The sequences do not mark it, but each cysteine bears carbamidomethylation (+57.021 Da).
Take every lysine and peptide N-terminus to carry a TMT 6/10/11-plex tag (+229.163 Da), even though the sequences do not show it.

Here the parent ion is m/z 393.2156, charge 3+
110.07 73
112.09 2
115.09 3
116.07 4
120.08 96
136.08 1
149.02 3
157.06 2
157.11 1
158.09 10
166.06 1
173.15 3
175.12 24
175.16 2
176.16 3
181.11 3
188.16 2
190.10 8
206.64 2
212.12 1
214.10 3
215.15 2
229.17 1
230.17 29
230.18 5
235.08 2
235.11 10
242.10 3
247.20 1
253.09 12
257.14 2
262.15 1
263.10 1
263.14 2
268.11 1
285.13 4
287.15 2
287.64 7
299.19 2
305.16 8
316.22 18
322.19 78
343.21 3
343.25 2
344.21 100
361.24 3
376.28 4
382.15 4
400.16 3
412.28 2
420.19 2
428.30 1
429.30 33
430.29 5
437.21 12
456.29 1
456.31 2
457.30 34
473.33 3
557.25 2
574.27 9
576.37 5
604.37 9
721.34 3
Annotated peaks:
175.12: y1+ +R
322.19: y2+ +F
437.21: y3+ +D
574.27: y4+ +H
287.64: y4++
721.34: y5+ +F
344.21: b1+ +N
457.30: b2+ +I
604.37: b3+ +F
157.11: y1-H2O+
158.09: y1-NH3+
305.16: y2-NH3+
420.19: y3-NH3+
557.25: y4-NH3+
316.22: a1+
429.30: a2+
576.37: a3+
235.11: internal-DF-CO
253.09: internal-HD
257.14: internal-FH-CO
263.10: internal-DF
285.13: internal-FH
400.16: internal-FHD
110.07: immonium H
112.09: immonium R-NH3
120.08: immonium F
230.17: whole tag
Interpretation: NIFHDFR (99%)
Modified residues: only the fixed ones
Chemical formula: C52[13C]4H81N14[15N]O13
Calculated mass: 1176.6243 Da
Intensity explained: 86%
Bonds covered: 6 of 6
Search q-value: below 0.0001
Species: Homo sapiens

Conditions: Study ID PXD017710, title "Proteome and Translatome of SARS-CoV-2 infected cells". The material is from Homo sapiens. Methanol/chloroform precipitation, urea lysis, LysC/trypsin digestion, C18 SepPak desalting, TMT labelling, pooling, high-pH reversed-phase fractionation (8 fractions); Q Exactive HF. Digest: trypsin. Spectra from Q Exactive HF, fragmentation method HCD.